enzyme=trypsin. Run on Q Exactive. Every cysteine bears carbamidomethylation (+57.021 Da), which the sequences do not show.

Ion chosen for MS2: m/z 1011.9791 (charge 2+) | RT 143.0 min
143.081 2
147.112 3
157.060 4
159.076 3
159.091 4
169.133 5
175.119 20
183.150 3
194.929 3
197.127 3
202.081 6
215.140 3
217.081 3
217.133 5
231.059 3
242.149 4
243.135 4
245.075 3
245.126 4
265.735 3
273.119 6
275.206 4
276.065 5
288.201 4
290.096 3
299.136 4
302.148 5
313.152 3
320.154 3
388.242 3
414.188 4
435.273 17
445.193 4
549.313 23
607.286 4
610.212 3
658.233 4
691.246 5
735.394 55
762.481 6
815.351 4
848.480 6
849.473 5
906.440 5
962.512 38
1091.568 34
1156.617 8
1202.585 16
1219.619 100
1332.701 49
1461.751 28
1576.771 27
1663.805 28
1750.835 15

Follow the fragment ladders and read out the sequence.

Precursor m/z 1011.9791, charge 2+, neutral mass 2021.944 Da.

The y-ion series, read from the C-terminus, with a start of 19.018 (water plus a proton):
y1 175.119: +156.101 = R
y2 288.201: +113.082 = L/I
y3 435.273: +147.072 = F
y4 549.313: +114.040 = N
y5 735.394: +186.081 = W
y6 848.480: +113.086 = L/I
y7 962.512: +114.032 = N
y8 1091.568: +129.056 = E
y9 1219.619: +128.051 = Q
y10 1332.701: +113.082 = L/I
y11 1461.751: +129.050 = E
y12 1576.771: +115.020 = D
y13 1663.805: +87.034 = S
y14 1750.835: +87.030 = S
Intact peptide (MH+) less the final y ion: 272.12 = unidentified residues

b fragments, read from the N-terminus, starting with one proton (1.007):
b2 159.076: +158.069 = tentatively A + S, or G + T, order unknown
b3 273.119: +114.043 = N
b? 691.246: +418.127 = unidentified residues

Reading, N- to C-terminus: (158.069 Da)NSSDELQENLWNFLR (unresolved stretches are given as masses). L stands for leucine or isoleucine, which have the same mass.

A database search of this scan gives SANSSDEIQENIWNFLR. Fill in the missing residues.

Gap 158.069 -> SA (158.069)
Total: 2021.944 Da calculated, 2021.944 Da from the precursor.

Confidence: confident
Identified fragments:
- 159.076: b2
- 159.091: immonium W
- 175.119: y1
- 202.081: int NS
- 215.140: int EI-CO
- 217.081: int DE-CO
- 242.149: int IQ
- 243.135: int EI
- 245.075: int DE
- 245.126: a3
- 273.119: b3
- 288.201: y2
- 290.096: int SSD
- 435.273: y3
- 445.193: int SDEI
- 549.313: y4
- 691.246: b7
- 735.394: y5
- 848.480: y6
- 962.512: y7
- 1091.568: y8
- 1202.585: y9-NH3
- 1219.619: y9
- 1332.701: y10
- 1461.751: y11
- 1576.771: y12
- 1663.805: y13
- 1750.835: y14